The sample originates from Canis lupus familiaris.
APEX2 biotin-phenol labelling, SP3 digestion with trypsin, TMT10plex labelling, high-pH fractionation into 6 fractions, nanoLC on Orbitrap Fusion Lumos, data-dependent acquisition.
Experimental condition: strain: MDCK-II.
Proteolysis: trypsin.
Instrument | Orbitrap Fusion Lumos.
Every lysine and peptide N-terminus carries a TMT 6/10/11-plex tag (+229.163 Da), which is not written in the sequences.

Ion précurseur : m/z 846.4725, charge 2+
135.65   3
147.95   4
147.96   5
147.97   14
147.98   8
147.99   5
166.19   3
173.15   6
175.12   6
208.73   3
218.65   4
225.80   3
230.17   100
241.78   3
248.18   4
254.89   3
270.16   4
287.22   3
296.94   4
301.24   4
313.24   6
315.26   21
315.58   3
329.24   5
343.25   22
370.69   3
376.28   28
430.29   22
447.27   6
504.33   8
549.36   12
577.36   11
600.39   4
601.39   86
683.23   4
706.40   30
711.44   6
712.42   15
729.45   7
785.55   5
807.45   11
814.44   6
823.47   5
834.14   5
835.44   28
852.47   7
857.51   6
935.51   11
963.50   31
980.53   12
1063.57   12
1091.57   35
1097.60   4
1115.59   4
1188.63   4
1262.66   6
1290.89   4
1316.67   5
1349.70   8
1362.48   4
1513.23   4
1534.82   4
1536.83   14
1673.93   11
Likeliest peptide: LSFEEQQPQK
P(correct): 0.99
Modified residues: only the fixed ones | Chemical formula: C70[13C]8H124N16[15N]2O23 | Calculated monoisotopic mass: 1690.9296 Da | Precursor error: +0.5 ppm | Explained intensity: 72% | Protein's organism: Canis lupus | Observed mass: 1690.930 Da
Identified fragments: {"376.28": "y1", "504.33": "y2", "601.39": "y3", "729.45": "y4", "857.51": "y5", "1115.59": "y7", "1262.66": "y8", "1349.70": "y9", "343.25": "b1", "430.29": "b2", "577.36": "b3", "706.40": "b4", "835.44": "b5", "963.50": "b6", "1091.57": "b7", "1188.63": "b8", "1316.67": "b9", "711.44": "y4-H2O", "712.42": "y4-NH3", "315.26": "a1", "549.36": "a3", "807.45": "a5", "935.51": "a6", "1063.57": "a7", "230.17": "intact tag"}